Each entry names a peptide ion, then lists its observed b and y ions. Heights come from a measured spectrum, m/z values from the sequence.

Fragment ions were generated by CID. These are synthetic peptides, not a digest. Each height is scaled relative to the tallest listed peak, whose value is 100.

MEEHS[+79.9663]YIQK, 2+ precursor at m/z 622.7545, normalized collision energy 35
mz:970.338 | intensity:100 | label:b7; mz:1098.396 | intensity:100 | label:b8; mz:527.192 | intensity:68 | label:b4; mz:551.319 | intensity:63 | label:y4; mz:718.317 | intensity:61 | label:y5; mz:855.376 | intensity:58 | label:y6;
mz:261.090 | intensity:47 | label:b2; mz:275.171 | intensity:43 | label:y2; mz:390.133 | intensity:43 | label:b3; mz:388.255 | intensity:31 | label:y3; mz:492.713 | intensity:29 | label:y7^2+; mz:428.192 | intensity:26 | label:y6^2+;
mz:557.234 | intensity:23 | label:y8^2+; mz:857.254 | intensity:18 | label:b6; mz:549.702 | intensity:16 | label:b8^2+; mz:984.419 | intensity:13 | label:y7; mz:485.672 | intensity:11 | label:b7^2+; mz:429.130 | intensity:10 | label:b6^2+;
mz:1113.461 | intensity:9 | label:y8; mz:276.163 | intensity:7 | label:y4^2+; mz:694.190 | intensity:4 | label:b5; mz:359.662 | intensity:2 | label:y5^2+; mz:264.100 | intensity:1 | label:b4^2+

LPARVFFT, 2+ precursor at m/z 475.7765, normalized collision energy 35
mz:419.235 | intensity:100 | label:y7^2+; mz:416.247 | intensity:47 | label:b7^2+; mz:684.419 | intensity:40 | label:b6; mz:831.488 | intensity:34 | label:b7; mz:267.134 | intensity:22 | label:y2; mz:740.409 | intensity:19 | label:y6;
mz:837.462 | intensity:16 | label:y7; mz:537.351 | intensity:11 | label:b5; mz:342.713 | intensity:5 | label:b6^2+; mz:211.144 | intensity:4 | label:b2; mz:438.282 | intensity:4 | label:b4; mz:414.202 | intensity:3 | label:y3;
mz:335.190 | intensity:2 | label:y5^2+; mz:669.372 | intensity:2 | label:y5; mz:282.181 | intensity:1 | label:b3

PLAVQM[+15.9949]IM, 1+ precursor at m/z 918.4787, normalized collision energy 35
mz:769.428 | intensity:100 | label:b7; mz:656.344 | intensity:31 | label:b6; mz:509.308 | intensity:15 | label:b5; mz:538.236 | intensity:8 | label:y4; mz:637.305 | intensity:6 | label:y5; mz:381.250 | intensity:4 | label:b4;
mz:708.342 | intensity:4 | label:y6; mz:410.178 | intensity:3 | label:y3; mz:282.181 | intensity:2 | label:b3; mz:821.426 | intensity:1 | label:y7

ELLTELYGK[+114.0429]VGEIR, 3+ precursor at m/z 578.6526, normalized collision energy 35
mz:474.267 | intensity:100 | label:y4; mz:689.870 | intensity:98 | label:y11^2+; mz:436.751 | intensity:64 | label:y7^2+; mz:639.346 | intensity:60 | label:y10^2+; mz:746.412 | intensity:51 | label:y12^2+; mz:518.283 | intensity:30 | label:y8^2+;
mz:573.336 | intensity:21 | label:y5; mz:630.845 | intensity:16 | label:b10^2+; mz:288.203 | intensity:15 | label:y2; mz:408.240 | intensity:14 | label:y6^2+; mz:417.246 | intensity:12 | label:y3; mz:287.171 | intensity:7 | label:y5^2+;
mz:872.495 | intensity:6 | label:y7; mz:243.134 | intensity:5 | label:b2; mz:802.954 | intensity:4 | label:y13^2+; mz:862.456 | intensity:4 | label:b7; mz:356.218 | intensity:3 | label:b3; mz:457.266 | intensity:3 | label:b4;
mz:659.356 | intensity:2 | label:b11^2+; mz:919.477 | intensity:2 | label:b8; mz:699.392 | intensity:1 | label:b6; mz:723.877 | intensity:1 | label:b12^2+; mz:780.419 | intensity:1 | label:b13^2+

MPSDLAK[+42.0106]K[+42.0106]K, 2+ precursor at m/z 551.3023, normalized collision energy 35
mz:485.782 | intensity:100 | label:y8^2+; mz:873.504 | intensity:34 | label:y7; mz:487.324 | intensity:30 | label:y3; mz:544.244 | intensity:24 | label:b5; mz:558.361 | intensity:22 | label:y4; mz:317.218 | intensity:21 | label:y2;
mz:671.445 | intensity:21 | label:y5; mz:970.557 | intensity:20 | label:y8; mz:431.159 | intensity:14 | label:b4; mz:437.256 | intensity:14 | label:y7^2+; mz:786.472 | intensity:14 | label:y6; mz:785.386 | intensity:12 | label:b7;
mz:615.281 | intensity:8 | label:b6; mz:955.492 | intensity:6 | label:b8; mz:229.101 | intensity:5 | label:b2; mz:316.133 | intensity:5 | label:b3; mz:336.226 | intensity:4 | label:y5^2+; mz:478.250 | intensity:4 | label:b8^2+;
mz:393.740 | intensity:2 | label:y6^2+

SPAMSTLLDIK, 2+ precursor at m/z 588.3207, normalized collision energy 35
mz:789.472 | intensity:100 | label:y7; mz:544.805 | intensity:46 | label:y10^2+; mz:916.444 | intensity:44 | label:b9; mz:920.512 | intensity:43 | label:y8; mz:991.549 | intensity:39 | label:y9; mz:260.197 | intensity:31 | label:y2;
mz:256.129 | intensity:29 | label:b3; mz:702.440 | intensity:26 | label:y6; mz:387.170 | intensity:20 | label:b4; mz:488.308 | intensity:20 | label:y4; mz:375.224 | intensity:18 | label:y3; mz:601.392 | intensity:12 | label:y5;
mz:801.417 | intensity:11 | label:b8; mz:474.202 | intensity:10 | label:b5; mz:185.092 | intensity:8 | label:b2; mz:688.333 | intensity:8 | label:b7; mz:1029.529 | intensity:7 | label:b10; mz:575.249 | intensity:5 | label:b6;
mz:496.278 | intensity:4 | label:y9^2+; mz:460.760 | intensity:2 | label:y8^2+

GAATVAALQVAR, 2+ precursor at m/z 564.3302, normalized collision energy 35
mz:728.441 | intensity:100 | label:y7; mz:473.283 | intensity:54 | label:y4; mz:657.404 | intensity:46 | label:y6; mz:586.367 | intensity:42 | label:y5; mz:882.504 | intensity:33 | label:b10; mz:953.541 | intensity:30 | label:b11;
mz:655.377 | intensity:29 | label:b8; mz:345.224 | intensity:27 | label:y3; mz:400.219 | intensity:27 | label:b5; mz:542.293 | intensity:27 | label:b7; mz:246.156 | intensity:26 | label:y2; mz:783.436 | intensity:21 | label:b9;
mz:471.256 | intensity:19 | label:b6; mz:827.510 | intensity:18 | label:y8; mz:175.119 | intensity:10 | label:y1; mz:500.301 | intensity:8 | label:y10^2+; mz:301.151 | intensity:7 | label:b4; mz:928.557 | intensity:5 | label:y9;
mz:464.782 | intensity:3 | label:y9^2+; mz:535.819 | intensity:2 | label:y11^2+; mz:200.103 | intensity:1 | label:b3; mz:414.259 | intensity:1 | label:y8^2+; mz:999.595 | intensity:1 | label:y10

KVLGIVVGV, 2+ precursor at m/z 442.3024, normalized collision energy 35
mz:511.360 | intensity:100 | label:b5; mz:373.245 | intensity:89 | label:y4; mz:709.497 | intensity:38 | label:b7; mz:610.429 | intensity:25 | label:b6; mz:274.176 | intensity:16 | label:y3; mz:175.108 | intensity:15 | label:y2;
mz:341.255 | intensity:10 | label:b3; mz:543.350 | intensity:9 | label:y6; mz:766.519 | intensity:8 | label:b8; mz:383.763 | intensity:7 | label:b8^2+; mz:656.434 | intensity:6 | label:y7; mz:355.252 | intensity:4 | label:b7^2+;
mz:228.171 | intensity:3 | label:b2; mz:398.276 | intensity:2 | label:b4; mz:486.329 | intensity:1 | label:y5

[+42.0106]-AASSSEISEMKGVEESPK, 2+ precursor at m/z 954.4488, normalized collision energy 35
mz:1220.583 | intensity:100 | label:y11; mz:745.373 | intensity:64 | label:y7; mz:688.351 | intensity:43 | label:y6; mz:1004.508 | intensity:43 | label:y9; mz:873.468 | intensity:32 | label:y8; mz:1333.667 | intensity:29 | label:y12;
mz:1133.551 | intensity:25 | label:y10; mz:589.283 | intensity:19 | label:y5; mz:897.925 | intensity:19 | label:y17^2+; mz:575.231 | intensity:17 | label:b6; mz:862.406 | intensity:17 | label:y16^2+; mz:1319.615 | intensity:15 | label:b13;
mz:818.890 | intensity:14 | label:y15^2+; mz:775.347 | intensity:12 | label:b8; mz:331.198 | intensity:11 | label:y3; mz:1577.700 | intensity:10 | label:b15; mz:359.156 | intensity:9 | label:b4; mz:460.240 | intensity:9 | label:y4;
mz:667.337 | intensity:9 | label:y12^2+; mz:1462.709 | intensity:9 | label:y13; mz:1549.741 | intensity:9 | label:y14; mz:1448.657 | intensity:8 | label:b14; mz:731.858 | intensity:7 | label:y13^2+; mz:1664.732 | intensity:6 | label:b16;
mz:904.389 | intensity:5 | label:b9; mz:1636.773 | intensity:4 | label:y15; mz:272.124 | intensity:3 | label:b3; mz:610.777 | intensity:3 | label:b12^2+; mz:789.354 | intensity:3 | label:b15^2+; mz:1035.430 | intensity:3 | label:b10;
mz:446.188 | intensity:2 | label:b5; mz:502.758 | intensity:2 | label:y9^2+; mz:660.311 | intensity:2 | label:b13^2+; mz:881.396 | intensity:2 | label:b17^2+; mz:832.870 | intensity:1 | label:b16^2+; mz:1723.805 | intensity:1 | label:y16;
mz:1761.785 | intensity:1 | label:b17

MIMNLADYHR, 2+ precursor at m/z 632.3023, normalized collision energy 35
mz:510.240 | intensity:100 | label:y8^2+; mz:661.305 | intensity:98 | label:y5; mz:1019.473 | intensity:67 | label:y8; mz:888.432 | intensity:53 | label:y7; mz:590.268 | intensity:39 | label:y4; mz:475.241 | intensity:37 | label:y3;
mz:603.299 | intensity:34 | label:b5; mz:774.389 | intensity:33 | label:y6; mz:566.782 | intensity:28 | label:y9^2+; mz:245.132 | intensity:17 | label:b2; mz:490.215 | intensity:15 | label:b4; mz:1089.486 | intensity:15 | label:b9;
mz:312.178 | intensity:11 | label:y2; mz:789.363 | intensity:11 | label:b7; mz:674.336 | intensity:9 | label:b6; mz:444.720 | intensity:7 | label:y7^2+; mz:376.172 | intensity:6 | label:b3; mz:952.427 | intensity:6 | label:b8;
mz:331.156 | intensity:4 | label:y5^2+; mz:387.698 | intensity:4 | label:y6^2+; mz:545.246 | intensity:4 | label:b9^2+; mz:1132.557 | intensity:3 | label:y9